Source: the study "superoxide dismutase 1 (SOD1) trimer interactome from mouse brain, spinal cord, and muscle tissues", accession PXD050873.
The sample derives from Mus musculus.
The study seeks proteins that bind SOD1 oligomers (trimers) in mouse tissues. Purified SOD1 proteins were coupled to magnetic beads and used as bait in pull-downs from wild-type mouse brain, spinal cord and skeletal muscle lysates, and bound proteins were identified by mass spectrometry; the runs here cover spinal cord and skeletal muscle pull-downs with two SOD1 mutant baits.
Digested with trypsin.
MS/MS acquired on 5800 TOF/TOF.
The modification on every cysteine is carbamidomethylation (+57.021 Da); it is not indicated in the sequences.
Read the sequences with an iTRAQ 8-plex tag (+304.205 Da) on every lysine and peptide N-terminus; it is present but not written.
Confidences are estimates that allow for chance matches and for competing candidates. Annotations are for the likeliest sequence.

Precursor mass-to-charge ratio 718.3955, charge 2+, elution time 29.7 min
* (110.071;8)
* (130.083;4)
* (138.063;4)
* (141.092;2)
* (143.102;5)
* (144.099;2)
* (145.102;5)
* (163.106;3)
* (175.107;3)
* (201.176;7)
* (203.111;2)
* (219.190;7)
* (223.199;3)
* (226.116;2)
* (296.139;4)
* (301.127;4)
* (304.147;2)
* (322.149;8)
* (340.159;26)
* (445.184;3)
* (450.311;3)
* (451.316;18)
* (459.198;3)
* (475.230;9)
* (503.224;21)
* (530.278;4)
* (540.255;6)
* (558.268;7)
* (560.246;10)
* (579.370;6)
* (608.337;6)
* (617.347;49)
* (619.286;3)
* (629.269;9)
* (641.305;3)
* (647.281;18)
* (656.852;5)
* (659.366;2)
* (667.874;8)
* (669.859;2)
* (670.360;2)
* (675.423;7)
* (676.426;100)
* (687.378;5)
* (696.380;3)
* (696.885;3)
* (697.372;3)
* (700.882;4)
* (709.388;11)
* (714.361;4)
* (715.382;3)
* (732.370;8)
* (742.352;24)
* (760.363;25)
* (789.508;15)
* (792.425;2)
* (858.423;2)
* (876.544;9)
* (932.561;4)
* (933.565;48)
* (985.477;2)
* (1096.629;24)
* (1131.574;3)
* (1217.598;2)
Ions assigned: no assignments
Assignment: unknown